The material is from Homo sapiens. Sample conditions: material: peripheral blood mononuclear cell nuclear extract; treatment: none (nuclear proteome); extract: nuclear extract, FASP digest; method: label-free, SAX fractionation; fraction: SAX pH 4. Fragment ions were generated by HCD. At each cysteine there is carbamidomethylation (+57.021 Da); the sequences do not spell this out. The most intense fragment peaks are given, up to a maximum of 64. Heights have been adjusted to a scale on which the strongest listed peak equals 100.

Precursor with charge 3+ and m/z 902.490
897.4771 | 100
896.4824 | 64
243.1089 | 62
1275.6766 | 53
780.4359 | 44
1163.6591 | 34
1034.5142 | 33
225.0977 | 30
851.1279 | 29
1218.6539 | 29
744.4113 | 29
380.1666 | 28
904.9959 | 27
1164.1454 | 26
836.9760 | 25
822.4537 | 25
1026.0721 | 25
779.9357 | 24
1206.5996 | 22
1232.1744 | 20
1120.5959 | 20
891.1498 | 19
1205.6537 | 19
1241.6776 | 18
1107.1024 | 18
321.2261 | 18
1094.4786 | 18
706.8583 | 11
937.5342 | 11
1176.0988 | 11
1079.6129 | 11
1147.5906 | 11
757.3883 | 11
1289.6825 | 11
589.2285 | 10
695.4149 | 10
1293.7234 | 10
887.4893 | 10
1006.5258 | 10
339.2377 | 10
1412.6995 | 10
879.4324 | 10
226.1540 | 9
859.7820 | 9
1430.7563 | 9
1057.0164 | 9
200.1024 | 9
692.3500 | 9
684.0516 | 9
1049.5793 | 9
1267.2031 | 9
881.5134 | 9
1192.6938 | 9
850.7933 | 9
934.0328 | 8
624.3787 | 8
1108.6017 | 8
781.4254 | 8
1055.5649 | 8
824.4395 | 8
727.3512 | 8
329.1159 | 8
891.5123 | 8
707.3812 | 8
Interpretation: KPLQEVEIAAITHGALHGLAYLHSH
Certainty: 99%
Next best: none close
PTMs: none | Formula: C123H193N35O34 | Calculated monoisotopic mass: 2704.4449 Da | Bonds covered: 18 of 24 | From protein: Serine/threonine-protein kinase TAO3 (TAOK3, Q9H2K8) | Protein positions: 117-141 | Taxon: Homo sapiens | Measured neutral mass: 2704.448 Da
Annotated peaks: 225.0977 [y2-H2O] | 226.1540 [b2] | 243.1089 [y2] | 321.2261 [b3-H2O] | 339.2377 [b3] | 380.1666 [y3] | 695.4149 [b6] | 706.8583 [y13^2+] | 707.3812 [b13-NH3^2+] | 727.3512 [y6] | 744.4113 [b14^2+] | 757.3883 [y14^2+] | 779.9357 [b15^2+] | 780.4359 [b15^2+ iso1] | 824.4395 [b7] | 879.4324 [y8-H2O] | 896.4824 [prec-H2O^3+] | 904.9959 [b17^2+] | 937.5342 [b8] | 1034.5142 [y9] | 1055.5649 [y20^2+] | 1079.6129 [b10] | 1107.1024 [b21^2+] | 1147.5906 [y10] | 1163.6591 [b22^2+] | 1192.6938 [b11] | 1218.6539 [y11] | 1232.1744 [b23^2+] | 1267.2031 [b24-NH3^2+] | 1275.6766 [y12] | 1293.7234 [b12] | 1412.6995 [y13]